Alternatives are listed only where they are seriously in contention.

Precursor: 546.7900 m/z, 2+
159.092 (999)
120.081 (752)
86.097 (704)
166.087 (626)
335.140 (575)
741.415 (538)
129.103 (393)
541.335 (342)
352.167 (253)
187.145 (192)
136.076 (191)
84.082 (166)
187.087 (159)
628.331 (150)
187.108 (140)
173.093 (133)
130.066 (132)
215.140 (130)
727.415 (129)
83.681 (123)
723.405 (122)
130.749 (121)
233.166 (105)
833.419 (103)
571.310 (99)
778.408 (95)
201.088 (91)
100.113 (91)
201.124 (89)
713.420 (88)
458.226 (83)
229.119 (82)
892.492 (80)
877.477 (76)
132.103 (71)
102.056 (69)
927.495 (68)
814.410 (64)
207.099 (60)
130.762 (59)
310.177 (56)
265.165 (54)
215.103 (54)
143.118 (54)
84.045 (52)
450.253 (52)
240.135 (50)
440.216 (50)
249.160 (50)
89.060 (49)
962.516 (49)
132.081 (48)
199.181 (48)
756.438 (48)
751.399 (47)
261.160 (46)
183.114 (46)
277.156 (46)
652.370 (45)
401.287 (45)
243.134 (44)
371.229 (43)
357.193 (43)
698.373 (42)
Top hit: AEKEIGLWF [99%]
Modifications: none; Backbone bonds with an ion: 6 of 8; Protein's organism: Homo sapiens; Order not shown by the fragments: A1-E2, K3-E4
Peaks accounted for: {"84.045": "E-H2O immonium", "84.082": "K-NH3 immonium", "86.097": "L/I immonium", "102.056": "E immonium", "120.081": "F immonium", "159.092": "W immonium", "166.087": "y1+", "173.093": "a2+", "201.088": "b2+", "215.140": "int EI-CO", "243.134": "int EI", "277.156": "b5-H2O++", "352.167": "y2+", "357.193": "int GLW", "371.229": "int KEI", "440.216": "b4-H2O+", "458.226": "b4+", "571.310": "b5+", "628.331": "b6+", "713.420": "a7+", "723.405": "b7-H2O+", "741.415": "b7+", "892.492": "y7+", "927.495": "b8+"}

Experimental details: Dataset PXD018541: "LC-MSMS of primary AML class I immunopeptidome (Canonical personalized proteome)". Derived from Homo sapiens. Conditions of this sample: material: xenograft tumor from NSG mouse; clinical group: acute myeloid leukemia; extract: MHC class I peptides. Protease treatment was omitted before the peptides were measured. The instrument in this experiment was Q Exactive HF.